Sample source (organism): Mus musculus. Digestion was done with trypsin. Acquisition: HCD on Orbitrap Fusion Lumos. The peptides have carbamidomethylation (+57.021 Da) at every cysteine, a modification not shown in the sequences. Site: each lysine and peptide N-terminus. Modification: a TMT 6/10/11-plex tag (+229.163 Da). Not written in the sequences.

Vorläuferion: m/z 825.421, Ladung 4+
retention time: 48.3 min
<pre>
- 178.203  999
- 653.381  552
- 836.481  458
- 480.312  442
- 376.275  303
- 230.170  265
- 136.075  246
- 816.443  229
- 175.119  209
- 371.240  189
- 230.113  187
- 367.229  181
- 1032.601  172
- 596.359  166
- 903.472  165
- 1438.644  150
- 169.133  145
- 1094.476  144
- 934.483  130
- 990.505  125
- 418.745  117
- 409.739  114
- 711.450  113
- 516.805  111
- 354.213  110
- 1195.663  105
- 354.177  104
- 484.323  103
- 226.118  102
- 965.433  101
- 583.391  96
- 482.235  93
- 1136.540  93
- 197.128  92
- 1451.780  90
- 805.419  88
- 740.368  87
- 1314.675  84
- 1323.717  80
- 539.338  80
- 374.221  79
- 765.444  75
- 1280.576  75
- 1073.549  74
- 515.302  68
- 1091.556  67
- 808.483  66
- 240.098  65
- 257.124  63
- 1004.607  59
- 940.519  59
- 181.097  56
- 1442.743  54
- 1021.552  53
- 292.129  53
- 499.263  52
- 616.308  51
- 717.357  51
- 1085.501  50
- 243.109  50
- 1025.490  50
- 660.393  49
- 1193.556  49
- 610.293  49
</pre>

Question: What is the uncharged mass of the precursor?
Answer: Using (m/z − 1.00728) × 4, the mass is 3297.655 Da.

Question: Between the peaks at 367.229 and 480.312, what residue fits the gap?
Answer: It works out to 113.083, which fits leucine or isoleucine (L/I) (residue mass 113.084).

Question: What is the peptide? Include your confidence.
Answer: HIPTSAPVYQQPQQQQM[Oxidation]TSSYGGYK
How sure: 95%

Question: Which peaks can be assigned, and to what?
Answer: y1 +K 376.275; y2 +Y 539.338; y3 +G 596.359; y4 +G 653.381; y5 +Y 816.443; y6 +S 903.472; y7 +S 990.505; y8 +T 1091.556; b1 +H 367.229; b2 +I 480.312; b5 +PTS 765.444; b6 +A 836.481; b6++ 418.745; b8 +PV 1032.601; b8++ 516.805; b9 +Y 1195.663; b10 +Q 1323.717; b11 +Q 1451.780; y8-H2O 1073.549; b5-H2O++ 374.221; b6-H2O++ 409.739; a6 808.483; a8 1004.607; int PV-CO 169.133; int PV 197.128; int QP 226.118; int QQ 257.124; int YQ 292.129; int QQP 354.177; int QQPQ 482.235; int PQQQQ 610.293; int PVYQQ 616.308; immonium Y 136.075; whole tag 230.170

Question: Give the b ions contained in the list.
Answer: b1, b2, b5, b6, b8, b9, b10 and b11.

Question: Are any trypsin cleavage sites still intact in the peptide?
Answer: The peptide contains none.

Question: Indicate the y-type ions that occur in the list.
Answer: y1, y2, y3, y4, y5, y6, y7 and y8.

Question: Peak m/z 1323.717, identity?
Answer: Ion b10 is the peak at m/z 1323.717: the first 10 residues (HIPTSAPVYQ), charge 1+.